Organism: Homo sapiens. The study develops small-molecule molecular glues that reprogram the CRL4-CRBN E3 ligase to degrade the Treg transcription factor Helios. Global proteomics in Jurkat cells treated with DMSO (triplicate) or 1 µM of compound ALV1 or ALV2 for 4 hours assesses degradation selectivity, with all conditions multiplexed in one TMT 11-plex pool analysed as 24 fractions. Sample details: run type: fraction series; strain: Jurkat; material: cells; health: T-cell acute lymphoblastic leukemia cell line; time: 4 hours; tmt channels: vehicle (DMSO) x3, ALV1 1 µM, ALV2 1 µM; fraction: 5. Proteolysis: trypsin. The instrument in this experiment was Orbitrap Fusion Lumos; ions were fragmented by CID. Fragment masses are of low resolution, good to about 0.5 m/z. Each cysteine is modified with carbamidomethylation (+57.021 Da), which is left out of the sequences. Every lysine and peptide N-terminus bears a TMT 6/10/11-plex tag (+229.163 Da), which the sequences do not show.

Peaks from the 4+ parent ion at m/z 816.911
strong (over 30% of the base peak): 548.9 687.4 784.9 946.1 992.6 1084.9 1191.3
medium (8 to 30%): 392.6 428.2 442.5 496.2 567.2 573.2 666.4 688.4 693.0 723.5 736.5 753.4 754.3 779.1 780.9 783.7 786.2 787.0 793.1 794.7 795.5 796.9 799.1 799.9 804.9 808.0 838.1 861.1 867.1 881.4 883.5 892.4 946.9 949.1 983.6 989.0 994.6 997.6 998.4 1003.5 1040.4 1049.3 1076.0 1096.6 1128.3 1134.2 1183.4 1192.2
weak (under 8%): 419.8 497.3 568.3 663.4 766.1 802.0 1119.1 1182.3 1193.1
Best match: TLENPVNVYNPSHSDSLASQQSVASHPR via the M+1 peak
Estimated probability: 80%
Close rivals: TLENPVNVYN(deam)PSHSDSLASQQSVASHPR, 5%; something else, 15%
Protein: Protein transport protein Sec16A (SEC16A, O15027)
Position in protein: 1001-1028
Precursor neutral mass: 3263.615 Da (M+1 peak)
Annotated peaks (top candidate):
- 496.2: y4
- 548.9: y10(2+) or b8(2+)
- 567.2: y5
- 568.3: y5 iso1
- 573.2: b3
- 666.4: y6
- 687.4: b4
- 688.4: b4 iso1
- 753.4: y7
- 754.3: y7 iso1
- 881.4: y8
- 883.5: b6
- 946.1: y18(2+)
- 949.1: b15(2+)
- 983.6: b16-H2O(2+)
- 992.6: b16(2+)
- 997.6: b7
- 1049.3: b17(2+)
- 1084.9: y20(2+) or b18(2+)
- 1096.6: y10 or b8
- 1119.1: b19-H2O(2+)
- 1128.3: b19(2+)
- 1134.2: y21(2+)
- 1191.3: y22(2+)